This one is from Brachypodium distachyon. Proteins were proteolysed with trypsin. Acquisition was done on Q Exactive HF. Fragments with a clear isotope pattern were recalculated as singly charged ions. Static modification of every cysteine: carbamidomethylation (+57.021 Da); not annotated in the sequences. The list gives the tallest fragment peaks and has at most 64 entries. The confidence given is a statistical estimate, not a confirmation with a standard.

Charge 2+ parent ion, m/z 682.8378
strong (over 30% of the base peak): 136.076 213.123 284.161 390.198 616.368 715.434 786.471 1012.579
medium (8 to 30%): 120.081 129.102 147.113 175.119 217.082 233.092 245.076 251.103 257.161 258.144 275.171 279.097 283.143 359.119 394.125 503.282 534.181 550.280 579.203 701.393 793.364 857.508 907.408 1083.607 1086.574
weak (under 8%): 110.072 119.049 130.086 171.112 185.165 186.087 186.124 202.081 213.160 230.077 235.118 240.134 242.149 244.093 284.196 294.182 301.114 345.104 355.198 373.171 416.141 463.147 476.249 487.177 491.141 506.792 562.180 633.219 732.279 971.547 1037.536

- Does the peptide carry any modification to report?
  Nope.

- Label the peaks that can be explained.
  {"147.113": "y1", "275.171": "y2", "390.198": "y3", "503.282": "y4", "616.368": "y5", "715.434": "y6", "786.471": "y7", "857.508": "y8", "971.547": "y9", "1086.574": "y10", "279.097": "b2", "394.125": "b3", "579.203": "b5", "129.102": "y1-18", "130.086": "y1-17", "257.161": "y2-18", "258.144": "y2-17", "373.171": "y3-17", "491.141": "b4-17", "562.180": "b5-17", "633.219": "b6-17", "732.279": "b7-17", "251.103": "a2", "171.112": "internal-AV", "185.165": "internal-VI-28", "186.087": "internal-NA", "202.081": "internal-DN-28", "213.160": "internal-VI", "230.077": "internal-DN", "242.149": "internal-AAV", "244.093": "internal-DQ", "284.196": "internal-AVI", "301.114": "internal-DNA", "345.104": "internal-DDN", "416.141": "internal-DDNA", "136.076": "Imm-Y"}

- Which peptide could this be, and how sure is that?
  - YDDNAAVIIDQK [0.99]